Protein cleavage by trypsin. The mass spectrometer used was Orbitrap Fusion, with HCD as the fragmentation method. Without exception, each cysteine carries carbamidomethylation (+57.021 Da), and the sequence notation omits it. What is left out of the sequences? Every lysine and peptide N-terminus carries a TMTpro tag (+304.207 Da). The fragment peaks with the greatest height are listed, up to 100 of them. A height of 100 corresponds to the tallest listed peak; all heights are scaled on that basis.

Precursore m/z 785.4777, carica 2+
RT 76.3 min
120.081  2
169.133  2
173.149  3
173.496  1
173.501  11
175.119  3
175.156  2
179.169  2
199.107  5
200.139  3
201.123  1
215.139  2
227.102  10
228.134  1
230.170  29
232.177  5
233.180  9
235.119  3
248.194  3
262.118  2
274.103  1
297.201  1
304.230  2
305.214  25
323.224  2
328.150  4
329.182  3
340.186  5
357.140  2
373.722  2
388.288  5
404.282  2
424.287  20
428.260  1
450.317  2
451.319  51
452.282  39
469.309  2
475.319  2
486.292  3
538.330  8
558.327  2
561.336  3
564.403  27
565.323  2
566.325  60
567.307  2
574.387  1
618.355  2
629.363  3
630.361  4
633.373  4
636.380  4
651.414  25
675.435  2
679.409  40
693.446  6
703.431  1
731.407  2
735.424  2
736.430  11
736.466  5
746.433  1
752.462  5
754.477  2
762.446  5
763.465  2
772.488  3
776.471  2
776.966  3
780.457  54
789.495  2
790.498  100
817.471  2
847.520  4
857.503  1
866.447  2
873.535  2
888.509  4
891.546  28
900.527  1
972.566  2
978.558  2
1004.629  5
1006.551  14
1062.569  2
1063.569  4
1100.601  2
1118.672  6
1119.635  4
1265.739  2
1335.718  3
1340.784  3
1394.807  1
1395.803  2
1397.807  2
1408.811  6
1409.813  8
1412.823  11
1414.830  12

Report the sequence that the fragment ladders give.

With m/z 785.4777 and charge 2+, the precursor has a neutral mass of 1568.941 Da.

y ladder (C-terminus first), start = water + proton (19.018):
y1 451.319: +432.301 = K(+304.21)
y2 564.403: +113.084 = L/I
y3 693.446: +129.043 = E
y4 790.498: +97.052 = P
y5 891.546: +101.048 = T
y6 1004.629: +113.083 = L/I
y7 1118.672: +114.043 = N
From the last y ion to the intact peptide (MH+): 451.28 = F with the terminal +304.21

b ions: N-terminus first, starting mass one proton (1.007):
b1 452.282: +451.275 = F with the terminal +304.21
b2 566.325: +114.043 = N
b3 679.409: +113.084 = L/I
b4 780.457: +101.048 = T
b6 1006.551: +226.094 = possibly E + P
b7 1119.635: +113.084 = L/I
From the last b ion to the whole peptide (MH+, less water): 432.30 = K(+304.21)

The matched peptide reads FNITPEIK and has a calculated mass of 1568.942 Da. The steps do not tell L from I, so the letters chosen there are not shown by the ladders.

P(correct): 0.99
Peaks accounted for: 790.498 [y4] | 566.325 [b2] | 780.457 [b4] | 451.319 [y1] | 679.409 [b3] | 452.282 [b1] | 891.546 [y5] | 564.403 [y2] | 305.214 [tag ion] | 651.414 [a3] | 424.287 [a1] | 1006.551 [b6] | 227.102 [PE internal] | 538.330 [a2] | 693.446 [y3] | 1118.672 [y7] | 752.462 [a4] | 762.446 [b4-H2O] | 199.107 [TP internal] | 1004.629 [y6] | 340.186 [PEI internal] | 1119.635 [b7] | 328.150 [TPE internal] | 776.966 [precursor-NH3++] | 772.488 [y4-H2O] | 200.139 [NI-CO internal] | 329.182 [NIT internal] | 120.081 [immonium F] | 776.471 [precursor-H2O++] | 215.139 [IT internal] | 675.435 [y3-H2O] | 978.558 [a6] | 873.535 [y5-H2O] | 228.134 [NI internal]